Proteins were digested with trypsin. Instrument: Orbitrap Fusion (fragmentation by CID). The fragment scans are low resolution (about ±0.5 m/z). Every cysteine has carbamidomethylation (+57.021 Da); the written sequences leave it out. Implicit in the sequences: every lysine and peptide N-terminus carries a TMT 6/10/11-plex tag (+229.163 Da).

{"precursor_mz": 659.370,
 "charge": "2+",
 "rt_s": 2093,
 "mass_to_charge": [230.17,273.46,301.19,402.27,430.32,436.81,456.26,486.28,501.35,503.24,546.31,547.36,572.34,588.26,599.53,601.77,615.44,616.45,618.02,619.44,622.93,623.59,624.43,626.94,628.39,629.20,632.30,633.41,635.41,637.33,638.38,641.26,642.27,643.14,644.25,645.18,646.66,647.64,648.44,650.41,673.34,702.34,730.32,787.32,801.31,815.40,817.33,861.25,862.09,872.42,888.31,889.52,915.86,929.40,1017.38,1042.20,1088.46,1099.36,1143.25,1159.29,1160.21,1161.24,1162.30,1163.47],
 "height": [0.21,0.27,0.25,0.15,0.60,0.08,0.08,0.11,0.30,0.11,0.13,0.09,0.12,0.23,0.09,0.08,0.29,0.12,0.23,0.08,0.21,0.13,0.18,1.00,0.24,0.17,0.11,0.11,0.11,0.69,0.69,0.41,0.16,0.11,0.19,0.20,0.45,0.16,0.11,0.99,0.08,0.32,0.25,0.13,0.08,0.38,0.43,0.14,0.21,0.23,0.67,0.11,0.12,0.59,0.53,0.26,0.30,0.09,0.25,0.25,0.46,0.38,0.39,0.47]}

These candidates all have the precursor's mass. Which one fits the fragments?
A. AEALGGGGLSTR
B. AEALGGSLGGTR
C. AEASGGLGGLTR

C, which is AEASGGLGGLTR.

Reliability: 99%
Explained peaks: b(1)+ = 301.19 | a(2)+ = 402.27 | b(2)+ = 430.32 | y(5)-NH3+ = 486.28 | b(3)+ = 501.35 | y(5)+ = 503.24 | b(4)+ = 588.26 | b(5)+ = 645.18 | p-H2O++ = 650.41 | y(7)+ = 673.34 | b(6)+ = 702.34 | y(8)+ = 730.32 | b(7)+ = 815.40 | y(9)+ = 817.33 | b(8)+ = 872.42 | y(10)+ = 888.31 | b(9)+ = 929.40 | y(11)+ = 1017.38